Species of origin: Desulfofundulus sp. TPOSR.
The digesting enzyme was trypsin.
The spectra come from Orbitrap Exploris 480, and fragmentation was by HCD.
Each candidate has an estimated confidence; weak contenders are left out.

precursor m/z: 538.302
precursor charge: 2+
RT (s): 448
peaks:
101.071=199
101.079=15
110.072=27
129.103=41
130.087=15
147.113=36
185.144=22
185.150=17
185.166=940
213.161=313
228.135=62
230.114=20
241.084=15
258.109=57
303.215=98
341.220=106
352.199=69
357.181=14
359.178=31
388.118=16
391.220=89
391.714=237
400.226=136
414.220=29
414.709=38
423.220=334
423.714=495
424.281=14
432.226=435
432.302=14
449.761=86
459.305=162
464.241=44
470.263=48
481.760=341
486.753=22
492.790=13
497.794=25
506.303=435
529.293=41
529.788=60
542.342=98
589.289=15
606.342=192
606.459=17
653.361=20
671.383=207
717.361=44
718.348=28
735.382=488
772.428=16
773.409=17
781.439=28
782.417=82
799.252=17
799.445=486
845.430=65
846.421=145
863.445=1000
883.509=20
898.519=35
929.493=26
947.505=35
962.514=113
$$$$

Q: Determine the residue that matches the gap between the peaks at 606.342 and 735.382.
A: The gap equals 129.040 and corresponds to glutamate (E), which has a residue mass of 129.043.

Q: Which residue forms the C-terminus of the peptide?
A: Lysine (K)

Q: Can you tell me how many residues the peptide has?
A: 9 residues.

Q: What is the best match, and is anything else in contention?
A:
* LVQEM(+15.99)GVRK (prob. 0.99)

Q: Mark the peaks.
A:
101.07 → immonium Q
129.10 → y1-H2O+
130.09 → y1-NH3+
147.11 → y1+
185.17 → a2+
213.16 → b2+
228.14 → internal-VQ
230.11 → internal-QE-CO
258.11 → internal-QE
303.22 → y2+
341.22 → b3+
357.18 → internal-VQE
400.23 → y7-CH4SO++
423.22 → y7-H2O++
423.71 → y7-NH3++
432.23 → y7++
449.76 → y8-CH4SO++
459.31 → y4+
470.26 → b4+
481.76 → y8++
506.30 → precursor-CH4SO++
529.29 → precursor-H2O++
529.79 → precursor-NH3++
542.34 → y5-CH4SO+
606.34 → y5+
671.38 → y6-CH4SO+
735.38 → y6+
799.45 → y7-CH4SO+
845.43 → y7-H2O+
846.42 → y7-NH3+
863.45 → y7+
898.52 → y8-CH4SO+
929.49 → b8+
962.51 → y8+